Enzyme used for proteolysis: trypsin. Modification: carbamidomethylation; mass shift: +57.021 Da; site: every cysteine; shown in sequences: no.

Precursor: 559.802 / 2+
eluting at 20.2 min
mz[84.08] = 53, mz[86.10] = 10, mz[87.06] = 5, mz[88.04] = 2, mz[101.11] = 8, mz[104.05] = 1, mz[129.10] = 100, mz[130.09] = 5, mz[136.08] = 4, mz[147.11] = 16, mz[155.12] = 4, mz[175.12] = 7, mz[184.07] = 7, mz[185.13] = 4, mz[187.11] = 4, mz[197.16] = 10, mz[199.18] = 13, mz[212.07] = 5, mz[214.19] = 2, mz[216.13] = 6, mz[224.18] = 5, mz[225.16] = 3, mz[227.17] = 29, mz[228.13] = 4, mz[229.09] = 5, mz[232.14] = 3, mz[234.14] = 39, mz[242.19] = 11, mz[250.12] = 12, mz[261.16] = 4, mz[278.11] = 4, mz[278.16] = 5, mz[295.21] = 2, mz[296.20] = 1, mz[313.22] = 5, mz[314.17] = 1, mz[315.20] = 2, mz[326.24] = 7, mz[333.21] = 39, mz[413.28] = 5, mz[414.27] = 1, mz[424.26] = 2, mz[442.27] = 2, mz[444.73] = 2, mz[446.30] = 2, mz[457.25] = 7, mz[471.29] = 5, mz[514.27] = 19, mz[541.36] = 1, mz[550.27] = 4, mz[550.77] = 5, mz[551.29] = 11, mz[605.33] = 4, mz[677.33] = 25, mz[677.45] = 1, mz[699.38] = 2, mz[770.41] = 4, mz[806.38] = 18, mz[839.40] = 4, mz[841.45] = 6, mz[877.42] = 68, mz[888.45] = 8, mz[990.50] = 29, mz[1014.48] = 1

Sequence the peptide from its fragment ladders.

The precursor appears at m/z 559.802 with charge 2+; its neutral mass is 1117.589 Da.

y series, read from the C-terminus, starting from water plus a proton (19.018):
y1 175.12: +156.10 = R
y2 232.14: +57.02 = G
y4 457.25: +225.11 = possibly P + Q
y5 514.27: +57.02 = G
y6 677.33: +163.06 = Y
y7 806.38: +129.05 = E
y8 877.42: +71.04 = A
y9 990.50: +113.08 = L/I
Final y -> MH+: 128.10 = K

The b ladder begins at 1.007 (a proton) and is read from the N-terminus:
b2 242.19: +241.18 = possibly K + L/I
b3 313.22: +71.03 = A
b4 442.27: +129.05 = E
b5 605.33: +163.06 = Y

Reading, N- to C-terminus: KLAEYG{225.11}GR (unresolved stretches are given as masses). Read L as L or I.

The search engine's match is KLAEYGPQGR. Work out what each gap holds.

Gap 225.11 -> PQ (225.111)
The whole peptide comes to 1117.588 Da, against 1117.589 measured.

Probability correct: 99%
Ion assignments: 877.42 y8 | 84.08 immonium K-NH3 | 990.50 y9 | 677.33 y6 | 514.27 y5 | 806.38 y7 | 242.19 b2 | 551.29 precursor-NH3++ | 86.10 immonium L/I | 101.11 a1 | 175.12 y1 | 457.25 y4 | 224.18 b2-H2O | 313.22 b3 | 136.08 immonium Y | 605.33 b5 | 225.16 b2-NH3 | 232.14 y2 | 214.19 a2 | 295.21 b3-H2O | 442.27 b4 | 424.26 b4-H2O | 296.20 b3-NH3 | 314.17 int LAE | 414.27 a4